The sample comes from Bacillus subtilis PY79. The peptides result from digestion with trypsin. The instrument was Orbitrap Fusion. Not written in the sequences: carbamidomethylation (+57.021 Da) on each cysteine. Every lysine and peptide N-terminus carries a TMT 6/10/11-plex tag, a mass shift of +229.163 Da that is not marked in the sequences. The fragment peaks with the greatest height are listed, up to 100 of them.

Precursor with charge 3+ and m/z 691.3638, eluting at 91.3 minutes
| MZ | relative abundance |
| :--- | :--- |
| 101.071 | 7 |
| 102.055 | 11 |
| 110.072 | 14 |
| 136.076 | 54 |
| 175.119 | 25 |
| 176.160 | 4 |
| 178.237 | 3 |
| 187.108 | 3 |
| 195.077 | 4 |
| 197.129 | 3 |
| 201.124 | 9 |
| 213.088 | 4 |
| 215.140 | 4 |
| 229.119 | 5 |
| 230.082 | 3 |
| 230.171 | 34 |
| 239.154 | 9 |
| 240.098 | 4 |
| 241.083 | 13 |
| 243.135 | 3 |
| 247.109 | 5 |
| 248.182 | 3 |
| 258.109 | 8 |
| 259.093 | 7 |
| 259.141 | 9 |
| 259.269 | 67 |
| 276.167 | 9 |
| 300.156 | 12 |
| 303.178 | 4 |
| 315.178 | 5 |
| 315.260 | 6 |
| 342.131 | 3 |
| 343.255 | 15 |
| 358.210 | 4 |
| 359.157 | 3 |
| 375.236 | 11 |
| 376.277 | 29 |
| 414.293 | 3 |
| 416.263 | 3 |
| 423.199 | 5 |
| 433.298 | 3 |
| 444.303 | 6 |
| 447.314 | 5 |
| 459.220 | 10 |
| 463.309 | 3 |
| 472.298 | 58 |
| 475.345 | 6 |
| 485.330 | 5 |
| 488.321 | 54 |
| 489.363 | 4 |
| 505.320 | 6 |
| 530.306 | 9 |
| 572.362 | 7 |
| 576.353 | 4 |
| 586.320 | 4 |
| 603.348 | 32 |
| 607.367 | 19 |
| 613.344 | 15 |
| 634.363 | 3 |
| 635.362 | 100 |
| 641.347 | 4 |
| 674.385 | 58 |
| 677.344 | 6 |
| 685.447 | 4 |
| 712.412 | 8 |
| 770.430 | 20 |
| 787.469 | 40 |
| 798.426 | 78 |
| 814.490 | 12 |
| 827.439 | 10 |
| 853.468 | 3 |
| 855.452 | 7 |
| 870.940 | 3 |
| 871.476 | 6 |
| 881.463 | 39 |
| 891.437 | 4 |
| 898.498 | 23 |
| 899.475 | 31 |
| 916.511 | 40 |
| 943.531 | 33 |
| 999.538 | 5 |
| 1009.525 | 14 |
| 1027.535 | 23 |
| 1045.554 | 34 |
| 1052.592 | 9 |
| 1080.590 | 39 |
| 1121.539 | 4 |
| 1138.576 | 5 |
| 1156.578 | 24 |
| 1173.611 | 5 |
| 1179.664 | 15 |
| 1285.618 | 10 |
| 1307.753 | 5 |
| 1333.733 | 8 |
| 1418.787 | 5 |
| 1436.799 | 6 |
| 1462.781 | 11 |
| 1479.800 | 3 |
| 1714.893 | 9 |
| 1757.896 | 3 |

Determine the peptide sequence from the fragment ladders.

At charge 3+, a precursor m/z of 691.3638 gives a neutral mass of 2071.070 Da.

y ladder, read from the C-terminal end, beginning with water plus a proton (19.018):
y1 175.119: +156.101 = R
y2 276.167: +101.048 = T
y3 375.236: +99.069 = V
y4 488.321: +113.085 = L/I
y5 603.348: +115.027 = D
y6 674.385: +71.037 = A
y7 787.469: +113.084 = L/I
y8 916.511: +129.042 = E
y9 1045.554: +129.043 = E
y10 1173.611: +128.057 = Q
Subtracting the last y ion from MH+: 898.47 = an unresolved gap

The b-ion series, read from the N-terminus, with a start of 1.007 (one proton):
b1 343.255: +342.248 = L/I with the terminal +229.16
b2 472.298: +129.043 = E
b3 635.362: +163.064 = Y
b4 798.426: +163.064 = Y
b5 899.475: +101.049 = T
b6 1027.535: +128.060 = Q
b7 1156.578: +129.043 = E
b8 1285.618: +129.040 = E

It matches LEYYTQEELADIVTR, which is 2071.068 Da by calculation. These steps cannot tell L from I.

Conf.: 99%
Fragment annotation: 175.119 y1; 276.167 y2; 375.236 y3; 488.321 y4; 603.348 y5; 674.385 y6; 787.469 y7; 916.511 y8; 1045.554 y9; 1173.611 y10; 343.255 b1; 472.298 b2; 635.362 b3; 798.426 b4; 899.475 b5; 1027.535 b6; 1156.578 b7; 1285.618 b8; 259.141 y2-NH3; 358.210 y3-NH3; 586.320 y5-NH3; 898.498 y8-H2O; 881.463 b5-H2O; 1009.525 b6-H2O; 315.260 a1; 444.303 a2; 607.367 a3; 770.430 a4; 871.476 a5; 999.538 a6; 201.124 internal VT; 215.140 internal EL-CO; 229.119 internal DI; 240.098 internal QE-H2O; 241.083 internal EE-H2O; 243.135 internal EL; 258.109 internal QE; 259.093 internal EE; 300.156 internal LAD; 359.157 internal TQE; 101.071 Imm-Q; 102.055 Imm-E; 136.076 Imm-Y; 230.171 tag ion